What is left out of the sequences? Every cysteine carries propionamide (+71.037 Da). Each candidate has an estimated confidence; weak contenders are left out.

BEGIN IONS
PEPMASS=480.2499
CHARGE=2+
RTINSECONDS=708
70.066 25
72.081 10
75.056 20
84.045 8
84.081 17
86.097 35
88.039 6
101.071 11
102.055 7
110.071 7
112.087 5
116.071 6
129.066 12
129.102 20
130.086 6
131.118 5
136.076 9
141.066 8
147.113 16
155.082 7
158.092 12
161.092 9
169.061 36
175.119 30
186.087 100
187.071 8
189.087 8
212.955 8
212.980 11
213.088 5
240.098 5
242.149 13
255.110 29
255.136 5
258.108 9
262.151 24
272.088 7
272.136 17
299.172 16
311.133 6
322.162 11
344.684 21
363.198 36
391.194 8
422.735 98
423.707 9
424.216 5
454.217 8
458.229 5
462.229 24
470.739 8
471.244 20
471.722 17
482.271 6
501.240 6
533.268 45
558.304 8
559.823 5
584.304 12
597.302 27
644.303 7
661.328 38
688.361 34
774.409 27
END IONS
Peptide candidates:
  GQLQAAESR (confidence 0.99)
Mods: none | Mass error: +2.1 ppm | Matched intensity: 44% | Cleavages seen: 7 of 8 | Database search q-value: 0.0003 | Source protein: TSC complex subunit 1 (TSC1, A0AAA9SWW0) | Residues: 936-944 | Measured neutral mass: 958.485 Da | Order not shown by the fragments: G1-Q2
Assigned peaks:
ion	m/z
y1+ +R	175.119
y2+ +S	262.151
y3+ +E	391.194
y4+ +A	462.229
y5+ +A	533.268
y6+ +Q	661.328
y7+ +L	774.409
b2+ +GQ	186.087
b3+ +L	299.172
y6-NH3+	644.303
y6-H2O++	322.162
b2-NH3+	169.061
a2+	158.092
parent-H2O++	471.244
internal QL	242.149
imm E-H2O	84.045
imm L/I	86.097
imm Q	101.071
imm E	102.055
imm R-NH3	112.087

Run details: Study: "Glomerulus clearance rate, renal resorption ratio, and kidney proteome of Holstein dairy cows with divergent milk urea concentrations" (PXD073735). The sample was prepared from Bos taurus. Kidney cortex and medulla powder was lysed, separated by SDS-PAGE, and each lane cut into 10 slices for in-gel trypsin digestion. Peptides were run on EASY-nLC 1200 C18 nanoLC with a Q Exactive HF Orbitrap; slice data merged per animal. Sample conditions: strain: German Holstein; material: kidney cortex and medulla; medium: total mixed ration, 15% crude protein. The digesting enzyme was trypsin. The instrument in this experiment was Q Exactive HF.